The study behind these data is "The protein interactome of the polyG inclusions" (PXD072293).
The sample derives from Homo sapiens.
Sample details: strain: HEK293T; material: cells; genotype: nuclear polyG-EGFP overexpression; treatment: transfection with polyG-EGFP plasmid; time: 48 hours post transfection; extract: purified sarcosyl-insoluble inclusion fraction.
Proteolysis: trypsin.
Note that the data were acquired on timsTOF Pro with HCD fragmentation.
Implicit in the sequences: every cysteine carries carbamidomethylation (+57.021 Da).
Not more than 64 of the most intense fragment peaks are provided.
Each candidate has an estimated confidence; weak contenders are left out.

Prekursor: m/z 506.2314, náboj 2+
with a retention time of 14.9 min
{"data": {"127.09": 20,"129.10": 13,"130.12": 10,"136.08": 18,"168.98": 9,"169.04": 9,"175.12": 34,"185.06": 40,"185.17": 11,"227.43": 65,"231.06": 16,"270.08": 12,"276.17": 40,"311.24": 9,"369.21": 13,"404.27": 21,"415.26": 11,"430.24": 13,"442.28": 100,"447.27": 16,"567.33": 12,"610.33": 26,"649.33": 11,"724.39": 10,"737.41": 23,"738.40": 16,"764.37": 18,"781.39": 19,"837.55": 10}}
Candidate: DDGNYK[Carbamyl]TR 90%
Monoisotopic mass: 1010.4417 Da | Precursor error: +6.4 ppm | Intensity explained: 34% | Bonds covered: 5 of 7 | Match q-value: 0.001 | Source protein: Green fluorescent protein (GFP, P42212) | Position in protein: 102-109 | Residues the ladder does not order: G3-N4
Ion assignments:
136.08 → Y immonium
175.12 → y1
231.06 → b2
270.08 → b3-H2O
276.17 → y2
430.24 → y3-NH3
447.27 → y3
610.33 → y4
764.37 → y6-NH3
781.39 → y6